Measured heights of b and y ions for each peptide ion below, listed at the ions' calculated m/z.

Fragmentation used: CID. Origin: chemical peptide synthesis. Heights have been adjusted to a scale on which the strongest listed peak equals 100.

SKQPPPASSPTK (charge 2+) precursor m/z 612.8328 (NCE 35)
216.1343	12	b2
344.1928	25	b3
345.2133	5	y3
392.7136	15	y8 2+
432.2453	4	y4
441.2456	3	b4
505.2693	4	y10 2+
519.2773	2	y5
538.2984	2	b5
569.3168	3	y11 2+
590.3144	4	y6
687.3672	2	y7
784.4199	12	y8
793.4203	3	b8
880.4523	4	b9
881.4727	100	y9
1009.5313	10	y10

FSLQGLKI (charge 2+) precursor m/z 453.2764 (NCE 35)
132.1019	6	y1
235.1077	26	b2
260.1969	48	y2
279.6841	2	y5 2+
336.2262	16	y6 2+
348.1918	19	b3
373.2809	6	y3
379.7422	8	y7 2+
387.7291	19	b7 2+
430.3024	100	y4
476.2504	22	b4
533.2719	3	b5
558.3610	27	y5
646.3559	56	b6
671.4450	54	y6
758.4771	19	y7
774.4509	43	b7

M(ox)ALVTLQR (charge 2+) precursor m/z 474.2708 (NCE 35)
175.1190	4	y1
219.0798	38	b2
303.1775	9	y2
332.1638	57	b3
416.2616	11	y3
431.2323	31	b4
517.3093	69	y4
532.2800	3	b5
616.3777	100	y5
645.3640	3	b6
729.4617	38	y6
773.4226	4	b7
800.4988	4	y7

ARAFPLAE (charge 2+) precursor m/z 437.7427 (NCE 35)
148.0604	40	y1
219.0975	40	y2
228.1455	1	b2
272.1555	1	b5 2+
299.1826	1	b3
328.6976	2	b6 2+
332.1816	1	y3
364.2161	69	b7 2+
429.2344	46	y4
446.2510	27	b4
543.3038	2	b5
647.3399	1	y6
656.3879	62	b6
727.4250	100	b7

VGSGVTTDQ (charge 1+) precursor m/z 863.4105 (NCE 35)
262.1034	4	y2
301.1506	3	b4
363.1510	3	y3
400.2191	9	b5
464.1987	31	y4
501.2667	7	b6
563.2672	5	y5
602.3144	8	b7
620.2886	7	y6
707.3206	16	y7
717.3414	100	b8
764.3421	9	y8

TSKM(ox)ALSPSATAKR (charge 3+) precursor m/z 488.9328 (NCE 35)
175.1190	9	y1
187.6292	2	y3 2+
189.0870	2	b2
238.1530	3	y4 2+
268.1309	2	b5 2+
273.6715	4	y5 2+
303.2139	4	y2
317.1819	13	b3
324.6729	2	b6 2+
365.7140	100	y7 2+
368.1889	11	b7 2+
374.2510	14	y3
409.2299	37	y8 2+
416.7153	5	b8 2+
460.2313	6	b9 2+
464.2173	6	b4
465.7720	7	y9 2+
475.2987	26	y4
501.2906	15	y10 2+
535.2545	6	b5
546.3358	25	y5
574.8082	56	y11 2+
581.7922	2	b12 2+
633.3679	27	y6
638.8557	18	y12 2+
645.8397	2	b13 2+
648.3385	22	b6
682.3718	7	y13 2+
730.4206	47	y7
735.3705	40	b7
817.4526	16	y8
919.4553	2	b9
930.5367	2	y9